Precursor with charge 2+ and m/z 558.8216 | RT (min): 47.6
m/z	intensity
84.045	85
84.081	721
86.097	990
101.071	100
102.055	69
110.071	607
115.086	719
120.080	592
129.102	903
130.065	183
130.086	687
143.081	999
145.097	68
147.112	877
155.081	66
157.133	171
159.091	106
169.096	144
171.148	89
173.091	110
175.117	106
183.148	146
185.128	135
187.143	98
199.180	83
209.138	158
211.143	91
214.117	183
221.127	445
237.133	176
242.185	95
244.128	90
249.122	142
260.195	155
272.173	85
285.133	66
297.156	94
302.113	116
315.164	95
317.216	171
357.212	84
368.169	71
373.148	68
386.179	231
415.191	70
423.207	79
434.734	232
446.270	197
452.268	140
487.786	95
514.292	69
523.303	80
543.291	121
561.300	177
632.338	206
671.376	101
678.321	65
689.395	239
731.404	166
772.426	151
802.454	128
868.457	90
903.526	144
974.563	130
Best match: AAATLKDWLK
Match probability: 99%
Modified residues: none
Precursor mass error: -4.7 ppm
Bonds covered: 9 of 9
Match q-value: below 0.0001
From protein: DUF1015 domain-containing protein (NITMOv2_3738, A0A0K2GH05)
Location: 69-78
Protein's organism: Nitrospira moscoviensis
Precursor neutral mass: 1115.629 Da
Assigned peaks: immonium K-NH3 = 84.081, immonium L/I = 86.097, a_2+ = 115.086, y_1-H2O+ = 129.102, y_1-NH3+ = 130.086, b_2+ = 143.081, AT-CO internal = 145.097, y_1+ = 147.112, AT-H2O internal = 155.081, immonium W = 159.091, AT internal = 173.091, b_3+ = 214.117, y_2-H2O+ = 242.185, KD internal = 244.128, y_2+ = 260.195, b_4-H2O+ = 297.156, DW internal = 302.113, b_4+ = 315.164, LKD internal = 357.212, y_3+ = 446.270, y_7++ = 452.268, y_8++ = 487.786, y_9-H2O++ = 514.292, y_9++ = 523.303, y_4-H2O+ = 543.291, y_4+ = 561.300, b_7+ = 671.376, y_5+ = 689.395, y_7+ = 903.526, y_8+ = 974.563
Probably mixed in: TFHVWEGIK (2+), giving b_2+ = 249.122, y_3+ = 317.216, b_3+ = 386.179, y_5+ = 632.338, y_6+ = 731.404, y_7+ = 868.457

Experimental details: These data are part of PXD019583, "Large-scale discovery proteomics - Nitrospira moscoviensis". Species sampled: Nitrospira moscoviensis. Proteolysis: trypsin. The spectra were recorded on Q Exactive.